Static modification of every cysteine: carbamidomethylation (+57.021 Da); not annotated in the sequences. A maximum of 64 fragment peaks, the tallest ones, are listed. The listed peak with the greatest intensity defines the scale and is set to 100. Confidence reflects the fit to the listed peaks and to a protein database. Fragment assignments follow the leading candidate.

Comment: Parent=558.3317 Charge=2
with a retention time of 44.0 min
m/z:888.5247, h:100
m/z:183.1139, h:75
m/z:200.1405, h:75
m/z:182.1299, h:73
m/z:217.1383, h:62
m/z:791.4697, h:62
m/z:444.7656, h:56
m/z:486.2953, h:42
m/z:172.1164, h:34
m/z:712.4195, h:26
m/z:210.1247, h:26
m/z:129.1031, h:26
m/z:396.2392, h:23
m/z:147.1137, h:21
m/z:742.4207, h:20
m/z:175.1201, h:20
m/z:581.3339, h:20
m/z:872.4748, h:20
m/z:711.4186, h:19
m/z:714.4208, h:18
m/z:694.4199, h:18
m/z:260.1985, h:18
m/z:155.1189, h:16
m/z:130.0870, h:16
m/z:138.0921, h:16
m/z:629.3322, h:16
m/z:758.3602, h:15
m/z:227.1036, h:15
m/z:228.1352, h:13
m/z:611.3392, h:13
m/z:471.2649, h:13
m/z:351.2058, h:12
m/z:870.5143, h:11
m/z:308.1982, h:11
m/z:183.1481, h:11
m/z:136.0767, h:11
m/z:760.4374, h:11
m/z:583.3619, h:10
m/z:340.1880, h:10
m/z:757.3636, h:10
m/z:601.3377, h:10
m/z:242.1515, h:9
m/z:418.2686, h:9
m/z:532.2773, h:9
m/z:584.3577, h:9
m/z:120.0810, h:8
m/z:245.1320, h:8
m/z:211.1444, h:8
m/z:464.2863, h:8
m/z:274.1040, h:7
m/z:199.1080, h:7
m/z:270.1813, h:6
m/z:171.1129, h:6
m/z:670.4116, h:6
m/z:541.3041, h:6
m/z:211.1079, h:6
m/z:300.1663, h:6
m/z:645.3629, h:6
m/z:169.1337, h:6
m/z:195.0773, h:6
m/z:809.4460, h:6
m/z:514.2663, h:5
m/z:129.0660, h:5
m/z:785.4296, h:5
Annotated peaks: 147.1137 -> y1 +K; 260.1985 -> y2 +L; 418.2686 -> y4 +SA; 581.3339 -> y5 +Y; 694.4199 -> y6 +L; 791.4697 -> y7 +P; 396.2392 -> y7(2+); 888.5247 -> y8 +P; 444.7656 -> y8(2+); 228.1352 -> b2 +QV; 785.4296 -> b7; 129.1031 -> y1-H2O; 130.0870 -> y1-NH3; 870.5143 -> y8-H2O; 210.1247 -> b2-H2O; 211.1079 -> b2-NH3; 200.1405 -> a2; 308.1982 -> PPL internal; 471.2649 -> PPLY internal; 532.2773 -> PLYSA internal; 629.3322 -> PPLYSA internal; 645.3629 -> PLYSAL internal; 136.0767 -> imm(Y)
Leading candidate: QVPPLYSALK (confidence 99%)
Modified residues: none
Formula: C53H86N12O14
Precursor mass error: +9.1 ppm
From protein: Pseudouridylate synthase TRUB1 (TRUB1, Q8WWH5)
Location: 195-204
Species: Homo sapiens
Measured neutral mass: 1114.649 Da
Stretches of unproven order: Q1-V2

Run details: The sample material stems from Homo sapiens. How were the ions fragmented? By HCD.